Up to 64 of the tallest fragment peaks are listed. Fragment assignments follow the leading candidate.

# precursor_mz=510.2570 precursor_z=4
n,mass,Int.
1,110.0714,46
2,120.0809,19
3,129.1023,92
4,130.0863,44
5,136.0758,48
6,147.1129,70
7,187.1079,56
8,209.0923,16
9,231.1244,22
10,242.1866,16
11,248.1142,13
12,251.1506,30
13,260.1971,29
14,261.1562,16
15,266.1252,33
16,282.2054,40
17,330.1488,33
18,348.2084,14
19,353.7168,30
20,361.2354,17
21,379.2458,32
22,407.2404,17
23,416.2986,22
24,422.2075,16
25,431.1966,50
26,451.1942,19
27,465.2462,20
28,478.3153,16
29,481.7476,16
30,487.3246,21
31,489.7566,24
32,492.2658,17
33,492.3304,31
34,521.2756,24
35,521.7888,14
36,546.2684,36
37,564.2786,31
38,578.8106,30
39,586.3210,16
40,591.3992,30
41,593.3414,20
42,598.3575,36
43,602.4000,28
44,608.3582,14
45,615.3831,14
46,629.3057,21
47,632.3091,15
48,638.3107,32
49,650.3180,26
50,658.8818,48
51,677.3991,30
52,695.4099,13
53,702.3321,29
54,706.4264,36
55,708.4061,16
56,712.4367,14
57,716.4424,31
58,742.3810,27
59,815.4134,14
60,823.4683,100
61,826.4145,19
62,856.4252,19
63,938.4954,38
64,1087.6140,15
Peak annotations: none made
Sequence: unidentified

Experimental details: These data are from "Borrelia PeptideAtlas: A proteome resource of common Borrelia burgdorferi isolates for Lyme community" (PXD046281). Material from Borreliella burgdorferi was analysed. Sample details: run type: fraction series; strain: B31-5A4; extract: total proteome, high pH reversed-phase fractionation; fraction: fraction 5.